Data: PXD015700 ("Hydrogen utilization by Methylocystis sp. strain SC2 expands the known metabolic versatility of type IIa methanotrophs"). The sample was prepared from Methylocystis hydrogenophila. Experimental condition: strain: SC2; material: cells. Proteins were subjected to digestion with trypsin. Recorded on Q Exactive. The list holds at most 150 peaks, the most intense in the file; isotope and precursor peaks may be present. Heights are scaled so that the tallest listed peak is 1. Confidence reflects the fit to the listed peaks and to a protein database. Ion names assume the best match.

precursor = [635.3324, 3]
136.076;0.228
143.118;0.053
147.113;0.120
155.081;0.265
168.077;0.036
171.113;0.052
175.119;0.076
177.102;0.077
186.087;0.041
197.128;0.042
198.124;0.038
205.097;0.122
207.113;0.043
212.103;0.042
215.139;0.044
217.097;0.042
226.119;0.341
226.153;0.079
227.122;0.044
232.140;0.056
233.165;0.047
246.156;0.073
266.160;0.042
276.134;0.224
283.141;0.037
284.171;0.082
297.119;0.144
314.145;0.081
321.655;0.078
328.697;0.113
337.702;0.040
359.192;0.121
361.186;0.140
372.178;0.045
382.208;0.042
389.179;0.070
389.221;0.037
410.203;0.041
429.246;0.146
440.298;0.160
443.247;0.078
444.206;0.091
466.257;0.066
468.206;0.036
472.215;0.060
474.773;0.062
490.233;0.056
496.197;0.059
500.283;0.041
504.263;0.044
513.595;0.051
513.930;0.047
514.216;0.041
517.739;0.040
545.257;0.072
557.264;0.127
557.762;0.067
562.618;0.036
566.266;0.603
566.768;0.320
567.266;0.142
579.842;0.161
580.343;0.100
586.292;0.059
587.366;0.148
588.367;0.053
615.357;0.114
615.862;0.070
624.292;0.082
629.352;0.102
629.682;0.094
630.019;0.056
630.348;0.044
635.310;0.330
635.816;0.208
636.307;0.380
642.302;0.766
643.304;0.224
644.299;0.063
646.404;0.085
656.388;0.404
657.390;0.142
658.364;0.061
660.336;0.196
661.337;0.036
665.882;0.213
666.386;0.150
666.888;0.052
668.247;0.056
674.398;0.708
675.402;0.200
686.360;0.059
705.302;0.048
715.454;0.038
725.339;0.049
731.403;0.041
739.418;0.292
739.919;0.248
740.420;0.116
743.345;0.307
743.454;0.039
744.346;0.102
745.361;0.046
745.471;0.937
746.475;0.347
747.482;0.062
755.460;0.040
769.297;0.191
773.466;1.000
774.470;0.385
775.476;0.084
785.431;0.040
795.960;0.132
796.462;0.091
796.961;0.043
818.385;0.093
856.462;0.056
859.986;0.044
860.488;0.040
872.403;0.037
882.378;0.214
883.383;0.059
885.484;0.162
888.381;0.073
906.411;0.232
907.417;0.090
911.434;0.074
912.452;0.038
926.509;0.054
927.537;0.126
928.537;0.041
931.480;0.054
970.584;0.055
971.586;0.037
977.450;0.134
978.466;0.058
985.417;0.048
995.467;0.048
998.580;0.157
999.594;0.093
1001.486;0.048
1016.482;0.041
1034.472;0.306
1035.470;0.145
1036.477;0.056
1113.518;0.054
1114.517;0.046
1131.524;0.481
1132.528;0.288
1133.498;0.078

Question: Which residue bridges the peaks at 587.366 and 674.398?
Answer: Observed 87.032, residue mass 87.032, matched to serine (S).

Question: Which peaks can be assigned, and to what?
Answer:
147.113,y1 +K
284.171,y2 +H
444.206,y3 +C[+57.0215]
642.302,y5 +PT
321.655,y5^2+
743.345,y6 +T
372.178,y6^2+
906.411,y7 +Y
977.450,y8 +A
1034.472,y9 +G
517.739,y9^2+
1131.524,y10 +P
566.266,y10^2+
440.298,b4
587.366,b5 +F
674.398,b6 +S
337.702,b6^2+
773.466,b7 +V
927.537,b9 +PG
998.580,b10 +A
266.160,y2-18
624.292,y5-18
725.339,y6-18
1113.518,y10-18
557.264,y10-18^2+
656.388,b6-18
328.697,b6-18^2+
755.460,b7-18
646.404,a6
745.471,a7
970.584,a10
143.118,int VA-28
155.081,int PG
171.113,int VA
197.128,int VP
226.119,int PGA
389.179,int PGAY
490.233,int PGAYT
496.197,int PTC[+57.0215]H
136.076,imm(Y)
227.122,int PGA iso1
557.762,y10-18^2+ iso1
566.768,y10^2+ iso1
567.266,y10^2+ iso2
588.367,b5 iso1
643.304,y5 iso1
657.390,b6-18 iso1
675.402,b6 iso1
744.346,y6 iso1
746.475,a7 iso1
747.482,a7 iso2
774.470,b7 iso1
775.476,b7 iso2
907.417,y7 iso1
928.537,b9 iso1
971.586,a10 iso1
1035.470,y9 iso1
1036.477,y9 iso2
1114.517,y10-18 iso1
1132.528,y10 iso1

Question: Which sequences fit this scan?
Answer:
* RVALFSVPGAYTPTC[+57.0215]HK (prob. 0.99)

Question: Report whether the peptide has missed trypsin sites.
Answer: missed=1; after R1.

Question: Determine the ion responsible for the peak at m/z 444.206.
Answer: The peak at m/z 444.206 is assigned to y3, which represents the last 3 residues (CHK), charge 1+.